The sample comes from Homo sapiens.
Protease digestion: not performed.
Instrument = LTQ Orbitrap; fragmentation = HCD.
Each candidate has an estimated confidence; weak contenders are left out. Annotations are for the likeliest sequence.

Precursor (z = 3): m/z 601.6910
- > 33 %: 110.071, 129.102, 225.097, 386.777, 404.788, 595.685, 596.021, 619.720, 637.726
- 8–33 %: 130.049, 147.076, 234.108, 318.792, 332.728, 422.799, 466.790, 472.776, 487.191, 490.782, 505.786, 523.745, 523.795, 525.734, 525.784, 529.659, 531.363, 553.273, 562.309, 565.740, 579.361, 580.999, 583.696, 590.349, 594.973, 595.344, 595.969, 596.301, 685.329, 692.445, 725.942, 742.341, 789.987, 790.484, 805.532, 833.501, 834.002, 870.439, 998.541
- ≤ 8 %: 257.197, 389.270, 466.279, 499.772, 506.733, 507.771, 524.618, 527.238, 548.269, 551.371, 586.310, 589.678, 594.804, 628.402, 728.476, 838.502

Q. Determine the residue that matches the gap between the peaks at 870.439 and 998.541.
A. The residue matching the gap of 128.102 is lysine (K), residue mass 128.095.

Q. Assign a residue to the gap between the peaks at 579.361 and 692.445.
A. The two peaks differ by 113.084; this matches leucine or isoleucine (L/I), residue mass 113.084.

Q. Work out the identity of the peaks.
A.
mz,ion
110.071,imm. H
130.049,y_1-NH3
147.076,y_1
225.097,b_2
234.108,y_2
466.279,b_4
499.772,y_9^2+
531.363,b_9^2+
548.269,y_5
551.371,b_10-NH3^2+
579.361,b_5
595.685,prec-H2O^3+
596.021,prec-NH3^3+
628.402,b_11^2+
685.329,y_6
692.445,b_6
725.942,y_13^2+
742.341,y_7
789.987,y_14^2+
790.484,y_14^2+ 13C
805.532,b_7
833.501,y_15^2+
834.002,y_15^2+ 13C
870.439,y_8
998.541,y_9

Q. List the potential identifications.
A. HSKIIIIKKGHAKDSQ 0.99

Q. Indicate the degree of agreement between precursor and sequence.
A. -0.8 ppm, based on a calculated m/z of 601.6915.